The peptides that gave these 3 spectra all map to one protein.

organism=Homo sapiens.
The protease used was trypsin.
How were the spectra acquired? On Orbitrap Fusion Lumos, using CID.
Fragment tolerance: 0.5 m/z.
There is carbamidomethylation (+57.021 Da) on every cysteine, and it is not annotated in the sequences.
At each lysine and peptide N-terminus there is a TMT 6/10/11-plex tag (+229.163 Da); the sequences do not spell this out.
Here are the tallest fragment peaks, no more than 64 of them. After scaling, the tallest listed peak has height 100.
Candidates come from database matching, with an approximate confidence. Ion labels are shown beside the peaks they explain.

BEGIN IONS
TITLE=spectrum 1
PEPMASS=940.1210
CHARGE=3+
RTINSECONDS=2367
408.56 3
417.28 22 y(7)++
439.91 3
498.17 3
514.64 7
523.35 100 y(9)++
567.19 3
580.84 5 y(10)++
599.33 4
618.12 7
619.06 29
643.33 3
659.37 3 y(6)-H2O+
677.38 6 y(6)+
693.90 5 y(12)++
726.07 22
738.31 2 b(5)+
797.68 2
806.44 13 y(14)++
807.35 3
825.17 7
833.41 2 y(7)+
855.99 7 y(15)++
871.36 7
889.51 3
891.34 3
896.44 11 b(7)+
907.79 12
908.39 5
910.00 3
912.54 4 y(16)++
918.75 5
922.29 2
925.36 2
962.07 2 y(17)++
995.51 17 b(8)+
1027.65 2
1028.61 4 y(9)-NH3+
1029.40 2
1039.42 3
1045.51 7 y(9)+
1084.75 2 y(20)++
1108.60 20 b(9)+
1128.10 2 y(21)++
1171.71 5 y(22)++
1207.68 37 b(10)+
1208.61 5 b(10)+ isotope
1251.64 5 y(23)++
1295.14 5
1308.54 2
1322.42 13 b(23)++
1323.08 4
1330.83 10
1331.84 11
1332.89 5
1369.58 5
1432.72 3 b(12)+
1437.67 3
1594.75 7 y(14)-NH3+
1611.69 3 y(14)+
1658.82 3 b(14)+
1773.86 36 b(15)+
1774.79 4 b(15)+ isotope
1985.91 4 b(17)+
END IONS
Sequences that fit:
  SCSSSSAVIVPQPEDPDRANTSER (0.99)

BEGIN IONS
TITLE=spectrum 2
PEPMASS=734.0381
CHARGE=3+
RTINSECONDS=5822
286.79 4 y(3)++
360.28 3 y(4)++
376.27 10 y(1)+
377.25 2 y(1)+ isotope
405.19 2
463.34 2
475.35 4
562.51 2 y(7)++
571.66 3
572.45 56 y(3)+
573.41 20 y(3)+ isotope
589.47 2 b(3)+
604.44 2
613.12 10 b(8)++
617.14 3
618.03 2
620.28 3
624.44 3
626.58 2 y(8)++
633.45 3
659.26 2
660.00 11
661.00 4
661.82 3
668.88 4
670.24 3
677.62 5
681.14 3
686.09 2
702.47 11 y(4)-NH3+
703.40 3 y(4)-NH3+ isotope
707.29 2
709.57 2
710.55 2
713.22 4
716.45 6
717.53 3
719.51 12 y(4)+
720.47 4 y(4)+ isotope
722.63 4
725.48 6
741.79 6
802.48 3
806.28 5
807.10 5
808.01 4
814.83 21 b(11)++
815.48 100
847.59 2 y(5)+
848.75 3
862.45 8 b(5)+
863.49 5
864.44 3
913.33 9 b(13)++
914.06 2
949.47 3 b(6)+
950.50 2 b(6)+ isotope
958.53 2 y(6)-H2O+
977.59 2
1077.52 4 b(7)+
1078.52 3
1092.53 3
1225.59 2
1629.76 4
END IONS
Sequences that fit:
  MNNCLSQM(ox)EQFPVK (0.99)

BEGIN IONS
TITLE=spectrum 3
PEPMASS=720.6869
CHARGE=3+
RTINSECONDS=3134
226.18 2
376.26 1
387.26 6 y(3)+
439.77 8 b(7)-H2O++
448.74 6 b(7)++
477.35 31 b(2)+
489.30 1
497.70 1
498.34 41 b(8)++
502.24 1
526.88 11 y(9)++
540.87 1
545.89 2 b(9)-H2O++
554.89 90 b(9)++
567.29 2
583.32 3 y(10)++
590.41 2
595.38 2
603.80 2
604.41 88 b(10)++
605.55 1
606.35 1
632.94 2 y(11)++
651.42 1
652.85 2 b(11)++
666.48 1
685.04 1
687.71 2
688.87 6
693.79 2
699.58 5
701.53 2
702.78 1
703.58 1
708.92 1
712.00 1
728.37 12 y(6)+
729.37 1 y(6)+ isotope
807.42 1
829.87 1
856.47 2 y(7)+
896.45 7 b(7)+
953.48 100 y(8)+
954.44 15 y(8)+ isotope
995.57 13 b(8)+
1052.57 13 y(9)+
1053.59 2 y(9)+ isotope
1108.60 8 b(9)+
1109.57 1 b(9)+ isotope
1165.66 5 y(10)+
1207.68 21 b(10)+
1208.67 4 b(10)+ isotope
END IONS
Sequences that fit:
  SCSSSSAVIVPQPEDPDR (0.99)

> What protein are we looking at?
E3 ubiquitin-protein ligase TRIP12 (TRIP12, Q14669).